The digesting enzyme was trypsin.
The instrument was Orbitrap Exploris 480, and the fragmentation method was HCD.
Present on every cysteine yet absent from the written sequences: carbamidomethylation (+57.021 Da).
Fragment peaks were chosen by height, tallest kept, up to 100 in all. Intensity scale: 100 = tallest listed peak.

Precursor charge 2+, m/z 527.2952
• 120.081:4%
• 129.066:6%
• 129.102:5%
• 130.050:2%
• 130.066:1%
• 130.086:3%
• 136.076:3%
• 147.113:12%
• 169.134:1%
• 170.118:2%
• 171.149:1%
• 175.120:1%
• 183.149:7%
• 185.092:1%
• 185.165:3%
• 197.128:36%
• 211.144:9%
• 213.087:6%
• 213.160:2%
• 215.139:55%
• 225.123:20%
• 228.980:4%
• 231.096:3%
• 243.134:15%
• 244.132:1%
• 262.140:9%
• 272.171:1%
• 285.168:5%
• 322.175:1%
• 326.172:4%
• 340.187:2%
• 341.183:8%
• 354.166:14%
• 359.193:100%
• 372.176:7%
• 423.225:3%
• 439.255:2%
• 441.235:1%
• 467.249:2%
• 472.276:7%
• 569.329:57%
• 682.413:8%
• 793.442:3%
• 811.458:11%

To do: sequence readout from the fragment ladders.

The 2+ precursor at m/z 527.2952 corresponds to a neutral mass of 1052.576 Da.

We read the y series from the C-terminus, starting from water plus a proton (19.018):
y1 147.113: +128.095 = K
y2 262.140: +115.027 = D
y3 359.193: +97.053 = P
y4 472.276: +113.083 = L/I
y5 569.329: +97.053 = P
y6 682.413: +113.084 = L/I
y7 811.458: +129.045 = E
The gap from the last y ion to the whole peptide (MH+) is 242.13, which corresponds to a gap that may be E + L/I, or K + N (this step gives no order)

The b ladder begins at 1.007 (a proton) and is read from the N-terminus:
b2 243.134: +242.127 = a gap that may be E + L/I, or K + N (this step gives no order)
b3 372.176: +129.042 = E

Partial sequence: <242.127>ELPLPDK. Mass does not tell L from I, so L stands for either.

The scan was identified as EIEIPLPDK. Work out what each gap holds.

242.127 Da is EI, whose residues add up to 242.127.
The whole peptide comes to 1052.575 Da, against 1052.576 measured.

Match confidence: secure
Ions assigned: y3 at 359.193 | y5 at 569.329 | a2 at 215.139 | b2-H2O at 225.123 | b2 at 243.134 | b3-H2O at 354.166 | y1 at 147.113 | y7 at 811.458 | int(IP) at 211.144 | y2 at 262.140 | y6 at 682.413 | y3-H2O at 341.183 | b3 at 372.176 | int(IP-CO) at 183.149 | y4 at 472.276 | int(PD) at 213.087 | y1-H2O at 129.102 | y5²⁺ at 285.168 | int(LPD) at 326.172 | y7-H2O at 793.442 | y1-NH3 at 130.086 | int(PLPD) at 423.225 | int(EIP) at 340.187 | b4-H2O at 467.249 | y2-H2O at 244.132 | int(PD-CO) at 185.092 | int(EIP-H2O) at 322.175